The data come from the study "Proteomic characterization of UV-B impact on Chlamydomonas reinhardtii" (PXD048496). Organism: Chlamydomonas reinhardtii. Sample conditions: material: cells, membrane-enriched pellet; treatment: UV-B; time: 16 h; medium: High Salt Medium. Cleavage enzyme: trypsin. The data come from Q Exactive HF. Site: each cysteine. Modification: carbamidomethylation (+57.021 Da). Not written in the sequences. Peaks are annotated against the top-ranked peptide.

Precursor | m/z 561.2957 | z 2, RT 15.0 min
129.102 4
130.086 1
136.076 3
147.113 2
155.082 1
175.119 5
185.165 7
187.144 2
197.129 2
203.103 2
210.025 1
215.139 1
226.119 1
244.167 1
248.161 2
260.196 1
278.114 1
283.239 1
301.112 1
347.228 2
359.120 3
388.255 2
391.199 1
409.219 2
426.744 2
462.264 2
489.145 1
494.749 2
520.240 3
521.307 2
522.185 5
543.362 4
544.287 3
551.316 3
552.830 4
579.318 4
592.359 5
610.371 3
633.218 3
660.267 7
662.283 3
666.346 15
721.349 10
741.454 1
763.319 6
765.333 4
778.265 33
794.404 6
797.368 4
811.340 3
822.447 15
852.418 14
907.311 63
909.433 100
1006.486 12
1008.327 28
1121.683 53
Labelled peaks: 147.113 [y1 +K], 260.196 [y2 +I], 388.255 [y3 +Q], 551.316 [y4 +Y], 794.404 [y6 +EN], 909.433 [y7 +D], 129.102 [y1-H2O], 130.086 [y1-NH3], 185.165 [a2], 359.120 [internal DEN], 522.185 [internal DENY], 136.076 [imm. Y]
Candidate sequences:
1. IVDENYQIK (confidence 99%)
Molecular formula: C50H80N12O17
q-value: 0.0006